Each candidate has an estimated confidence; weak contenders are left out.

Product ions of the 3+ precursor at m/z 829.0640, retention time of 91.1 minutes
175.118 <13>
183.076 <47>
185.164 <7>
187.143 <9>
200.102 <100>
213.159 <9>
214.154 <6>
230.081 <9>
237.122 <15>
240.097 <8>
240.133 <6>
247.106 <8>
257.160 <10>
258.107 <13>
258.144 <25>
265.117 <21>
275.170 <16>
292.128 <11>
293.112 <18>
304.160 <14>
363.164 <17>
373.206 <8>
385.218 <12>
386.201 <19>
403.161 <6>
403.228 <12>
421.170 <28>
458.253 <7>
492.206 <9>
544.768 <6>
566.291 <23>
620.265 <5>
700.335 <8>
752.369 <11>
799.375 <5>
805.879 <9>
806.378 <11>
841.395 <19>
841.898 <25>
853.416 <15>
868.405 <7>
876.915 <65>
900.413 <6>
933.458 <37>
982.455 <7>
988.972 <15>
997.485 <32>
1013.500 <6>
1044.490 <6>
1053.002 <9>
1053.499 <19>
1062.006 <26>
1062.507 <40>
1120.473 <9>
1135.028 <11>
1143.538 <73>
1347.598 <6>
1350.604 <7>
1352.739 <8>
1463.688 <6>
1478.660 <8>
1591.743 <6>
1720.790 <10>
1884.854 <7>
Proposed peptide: AQYEQIAANSRAEAETWYQQK
Conf.: 99%
Chemical formula: C108H161N31O37 | Monoisotopic mass: 2484.1670 Da | Error: +1.3 ppm | Protein match: Keratin 5 (LOC115584555, A0A671UA90) | Residues: 332-352 | Organism: Sparus aurata | Measured neutral mass: 2484.170 Da
Peak assignments: 275.170 (y2) | 403.228 (y3) | 566.291 (y4) | 752.369 (y5) | 853.416 (y6) | 982.455 (y7) | 1053.499 (y8) | 805.879 (y13++) | 841.395 (y14++) | 876.915 (y15++) | 933.458 (y16++) | 997.485 (y17++) | 1062.006 (y18++) | 1143.538 (y19++) | 200.102 (b2) | 363.164 (b3) | 492.206 (b4) | 620.265 (b5) | 257.160 (y2-H2O) | 258.144 (y2-NH3) | 385.218 (y3-H2O) | 386.201 (y3-NH3) | 868.405 (y15-NH3++) | 988.972 (y17-NH3++) | 1053.002 (y18-H2O++) | 1135.028 (y19-NH3++) | 183.076 (b2-NH3) | 240.097 (EQ-H2O internal) | 258.107 (EQ internal) | 265.117 (YE-CO internal) | 292.128 (QY internal) | 293.112 (YE internal) | 403.161 (QYE-H2O internal) | 421.170 (QYE internal) | 806.378 (y13++ 13C) | 841.898 (y14++ 13C) | 1062.507 (y18++ 13C)

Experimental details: Species sampled: Sparus aurata. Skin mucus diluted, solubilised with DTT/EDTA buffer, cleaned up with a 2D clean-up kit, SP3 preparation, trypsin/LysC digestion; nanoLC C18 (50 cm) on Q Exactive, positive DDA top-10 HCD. The sample: material: skin mucus; treatment: hypoxia. Peptides were generated by digestion with trypsin. The measurements were made on Q Exactive.